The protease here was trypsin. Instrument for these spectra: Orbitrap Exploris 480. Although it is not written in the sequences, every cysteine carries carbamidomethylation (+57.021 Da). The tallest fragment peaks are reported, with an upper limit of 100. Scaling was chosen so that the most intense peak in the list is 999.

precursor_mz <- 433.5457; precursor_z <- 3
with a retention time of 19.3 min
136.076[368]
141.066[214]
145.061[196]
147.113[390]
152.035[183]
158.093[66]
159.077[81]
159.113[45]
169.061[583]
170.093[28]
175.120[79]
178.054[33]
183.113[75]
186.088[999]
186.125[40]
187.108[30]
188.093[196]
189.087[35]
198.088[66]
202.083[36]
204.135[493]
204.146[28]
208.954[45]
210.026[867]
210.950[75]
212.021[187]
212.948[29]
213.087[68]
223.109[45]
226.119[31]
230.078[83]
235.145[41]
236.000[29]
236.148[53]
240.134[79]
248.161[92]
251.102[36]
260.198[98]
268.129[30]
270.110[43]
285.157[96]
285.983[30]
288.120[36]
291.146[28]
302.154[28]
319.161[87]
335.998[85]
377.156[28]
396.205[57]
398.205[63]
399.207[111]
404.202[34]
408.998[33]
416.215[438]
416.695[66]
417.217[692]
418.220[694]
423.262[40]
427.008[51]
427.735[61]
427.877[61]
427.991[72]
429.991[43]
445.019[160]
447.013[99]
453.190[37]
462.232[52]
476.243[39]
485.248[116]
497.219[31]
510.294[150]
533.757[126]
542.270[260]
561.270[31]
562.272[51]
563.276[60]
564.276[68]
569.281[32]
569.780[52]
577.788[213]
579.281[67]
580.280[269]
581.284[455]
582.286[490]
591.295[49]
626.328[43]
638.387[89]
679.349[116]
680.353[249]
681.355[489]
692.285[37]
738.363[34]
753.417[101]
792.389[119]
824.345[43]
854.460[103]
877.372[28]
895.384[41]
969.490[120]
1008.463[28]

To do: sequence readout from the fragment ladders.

The 3+ precursor at m/z 433.5457 corresponds to a neutral mass of 1297.615 Da.

y series, reading in from the C-terminus, initial value water plus a proton (19.018):
y1 147.113: +128.095 = K
y2 260.198: +113.085 = L/I
y3 423.262: +163.064 = Y
y4 510.294: +87.032 = S
y5 638.387: +128.093 = K
y6 753.417: +115.030 = D
y7 854.460: +101.043 = T
y8 969.490: +115.030 = D
From: last y ion; to: whole peptide (MH+); difference: 329.13 = an unread stretch

Putting the steps together: <gap 329.13>DTDKSYLK. This is not a full sequence. I and L are not distinguished.

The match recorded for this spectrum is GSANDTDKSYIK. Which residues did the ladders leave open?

The gap of 329.13 is GSAN, calculated 329.134.
Peptide mass: 1297.615 Da (calculated).

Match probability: 99%
Annotated peaks:
ion	m/z
y1	147.11
immonium Y	136.08
y9^2	542.27
y10^2	577.79
b2	145.06
y4	510.29
y9-NH3^2	533.76
y8	969.49
y8^2	485.25
y7	854.46
y6	753.42
y2	260.20
y5	638.39
b3-H2O	198.09
y7^2	427.74
y3	423.26
y8-H2O^2	476.24
y10-NH3^2	569.28
Further peaks fit a co-eluting peptide: GQVYPDGK, 2+, precursor 432.22. Ions: b2 186.09, y2 204.14, b3 285.16, y3 319.16, y4 416.22, y5 579.28